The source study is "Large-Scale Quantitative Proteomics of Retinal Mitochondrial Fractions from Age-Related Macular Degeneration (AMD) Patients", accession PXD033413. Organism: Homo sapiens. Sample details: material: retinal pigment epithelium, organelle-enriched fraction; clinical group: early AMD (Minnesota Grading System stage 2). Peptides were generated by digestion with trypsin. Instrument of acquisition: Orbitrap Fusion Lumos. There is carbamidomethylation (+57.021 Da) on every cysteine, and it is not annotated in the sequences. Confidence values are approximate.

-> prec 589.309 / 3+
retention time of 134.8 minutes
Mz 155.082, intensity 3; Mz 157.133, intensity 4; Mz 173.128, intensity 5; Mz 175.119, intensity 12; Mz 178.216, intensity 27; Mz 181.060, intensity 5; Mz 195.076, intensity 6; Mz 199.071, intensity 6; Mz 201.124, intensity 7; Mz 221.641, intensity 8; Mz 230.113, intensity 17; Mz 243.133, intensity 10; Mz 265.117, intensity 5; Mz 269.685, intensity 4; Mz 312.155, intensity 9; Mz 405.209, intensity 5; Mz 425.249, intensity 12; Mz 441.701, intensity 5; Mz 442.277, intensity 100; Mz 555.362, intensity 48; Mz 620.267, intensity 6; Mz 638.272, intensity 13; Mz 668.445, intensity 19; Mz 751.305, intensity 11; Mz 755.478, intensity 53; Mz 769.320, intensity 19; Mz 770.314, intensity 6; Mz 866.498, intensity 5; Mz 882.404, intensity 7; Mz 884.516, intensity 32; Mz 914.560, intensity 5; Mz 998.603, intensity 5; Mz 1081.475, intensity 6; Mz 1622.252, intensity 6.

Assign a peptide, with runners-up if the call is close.
TQYSSAMLESLLPGIR
Probability: 99%

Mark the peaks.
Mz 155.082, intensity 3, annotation internal-PG; Mz 157.133, intensity 4, annotation n/a; Mz 173.128, intensity 5, annotation internal-SL-CO; Mz 175.119, intensity 12, annotation y1; Mz 178.216, intensity 27, annotation n/a; Mz 181.060, intensity 5, annotation n/a; Mz 195.076, intensity 6, annotation n/a; Mz 199.071, intensity 6, annotation n/a; Mz 201.124, intensity 7, annotation internal-SL; Mz 221.641, intensity 8, annotation y4++; Mz 230.113, intensity 17, annotation b2; Mz 243.133, intensity 10, annotation internal-LE; Mz 265.117, intensity 5, annotation n/a; Mz 269.685, intensity 4, annotation n/a; Mz 312.155, intensity 9, annotation n/a; Mz 405.209, intensity 5, annotation n/a; Mz 425.249, intensity 12, annotation y4-NH3; Mz 441.701, intensity 5, annotation n/a; Mz 442.277, intensity 100, annotation y4; Mz 555.362, intensity 48, annotation y5; Mz 620.267, intensity 6, annotation b6-H2O; Mz 638.272, intensity 13, annotation b6; Mz 668.445, intensity 19, annotation y6; Mz 751.305, intensity 11, annotation b7-H2O; Mz 755.478, intensity 53, annotation y7; Mz 769.320, intensity 19, annotation b7; Mz 770.314, intensity 6, annotation n/a; Mz 866.498, intensity 5, annotation y8-H2O; Mz 882.404, intensity 7, annotation b8; Mz 884.516, intensity 32, annotation y8; Mz 914.560, intensity 5, annotation n/a; Mz 998.603, intensity 5, annotation n/a; Mz 1081.475, intensity 6, annotation n/a; Mz 1622.252, intensity 6, annotation n/a.